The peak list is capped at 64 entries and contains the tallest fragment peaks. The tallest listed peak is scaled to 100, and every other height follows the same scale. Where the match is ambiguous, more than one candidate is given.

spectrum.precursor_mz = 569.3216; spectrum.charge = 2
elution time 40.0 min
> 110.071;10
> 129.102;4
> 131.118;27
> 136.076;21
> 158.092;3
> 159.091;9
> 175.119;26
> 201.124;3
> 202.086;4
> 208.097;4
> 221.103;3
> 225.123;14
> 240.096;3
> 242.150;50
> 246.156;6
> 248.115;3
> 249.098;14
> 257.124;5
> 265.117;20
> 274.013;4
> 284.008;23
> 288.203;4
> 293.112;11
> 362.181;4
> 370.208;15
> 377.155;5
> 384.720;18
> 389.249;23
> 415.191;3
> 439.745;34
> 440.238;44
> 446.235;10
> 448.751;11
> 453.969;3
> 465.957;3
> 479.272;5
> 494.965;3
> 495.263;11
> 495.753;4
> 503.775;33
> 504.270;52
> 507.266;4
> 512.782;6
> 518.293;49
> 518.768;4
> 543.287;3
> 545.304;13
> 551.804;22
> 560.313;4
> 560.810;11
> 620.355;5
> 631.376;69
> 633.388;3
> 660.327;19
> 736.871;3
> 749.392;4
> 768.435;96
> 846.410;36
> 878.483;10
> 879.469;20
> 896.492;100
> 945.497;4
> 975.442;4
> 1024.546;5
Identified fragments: 175.119 y1 +R; 288.203 y2 +L; 389.249 y3 +T; 518.293 y4 +E; 631.376 y5 +L; 768.435 y6 +H; 384.720 y6++; 896.492 y7 +Q; 448.751 y7++; 1024.546 y8 +Q; 512.782 y8++; 242.150 b2 +LQ; 370.208 b3 +Q; 507.266 b4 +H; 620.355 b5 +L; 749.392 b6 +E; 158.092 y1-NH3; 878.483 y7-H2O; 879.469 y7-NH3; 439.745 y7-H2O++; 440.238 y7-NH3++; 503.775 y8-H2O++; 504.270 y8-NH3++; 225.123 b2-NH3; 479.272 a4; 560.313 prec-H2O++; 560.810 prec-NH3++; 257.124 int. QQ; 110.071 Imm-H
Peptide: LQQHLETLR (confidence 99%)
Calculated mass: 1136.6302 Da; Bond coverage: 8 of 8; Protein match: High mobility group protein 20A (HMG20A, Q9NP66); Location: 281-289; Species: Homo sapiens; Measured neutral mass: 1136.629 Da

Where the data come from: Origin (species): Homo sapiens. The experiment used HCD for fragmentation.